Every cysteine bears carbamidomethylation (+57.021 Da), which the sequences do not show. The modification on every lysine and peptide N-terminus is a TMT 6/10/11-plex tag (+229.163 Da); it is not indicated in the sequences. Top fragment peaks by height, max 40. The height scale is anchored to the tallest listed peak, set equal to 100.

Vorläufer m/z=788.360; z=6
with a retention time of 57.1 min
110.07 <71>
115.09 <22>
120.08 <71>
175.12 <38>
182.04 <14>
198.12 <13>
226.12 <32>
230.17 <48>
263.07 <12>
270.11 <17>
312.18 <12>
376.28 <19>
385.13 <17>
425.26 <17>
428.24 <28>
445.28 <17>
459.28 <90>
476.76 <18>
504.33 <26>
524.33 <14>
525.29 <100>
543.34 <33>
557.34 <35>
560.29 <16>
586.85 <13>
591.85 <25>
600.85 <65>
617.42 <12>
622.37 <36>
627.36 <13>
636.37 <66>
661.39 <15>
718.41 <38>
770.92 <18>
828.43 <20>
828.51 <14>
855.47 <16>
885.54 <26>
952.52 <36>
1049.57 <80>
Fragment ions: 175.12 -> y1 +R; 312.18 -> y2 +H; 425.26 -> y3 +L; 524.33 -> y4 +V; 661.39 -> y5 +H; 718.41 -> y6 +G; 855.47 -> y7 +H; 428.24 -> y7^2+; 952.52 -> y8 +P; 476.76 -> y8^2+; 1049.57 -> y9 +P; 525.29 -> y9^2+; 560.29 -> b4; 459.28 -> b5^2+ +K; 557.34 -> b7^2+ +PV; 600.85 -> b8^2+ +S; 636.37 -> b9^2+ +A; 770.92 -> b12^2+ +PGD; 828.43 -> b13^2+ +D; 591.85 -> b8-18^2+; 627.36 -> b9-18^2+; 198.12 -> int(PQ-28); 226.12 -> int(PQ); 263.07 -> int(DM(+15.99)); 270.11 -> int(PGD); 385.13 -> int(PGDD); 110.07 -> imm(H); 120.08 -> imm(F); 230.17 -> tag ion
Putative IDs: {"GSGEKPVSAPGDDTES(+79.97)LHS(+79.97)QGEEEFDM(+15.99)PQPPHGHVLHR": 0.50, "GSGEKPVSAPGDDT(+79.97)ESLHS(+79.97)QGEEEFDM(+15.99)PQPPHGHVLHR": 0.20, "GSGEKPVSAPGDDT(+79.97)ES(+79.97)LHSQGEEEFDM(+15.99)PQPPHGHVLHR": 0.20}
Observed mass: 4724.116 Da

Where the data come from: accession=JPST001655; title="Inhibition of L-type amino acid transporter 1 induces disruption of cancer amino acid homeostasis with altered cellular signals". Biological source: Homo sapiens. Recorded for this sample: material: biliary tract cancer cells; strain: KKU-100; time: 15 min; extract: Fe(III)-IMAC phosphopeptide enrichment. The proteins underwent trypsin digestion. Measured on Q Exactive.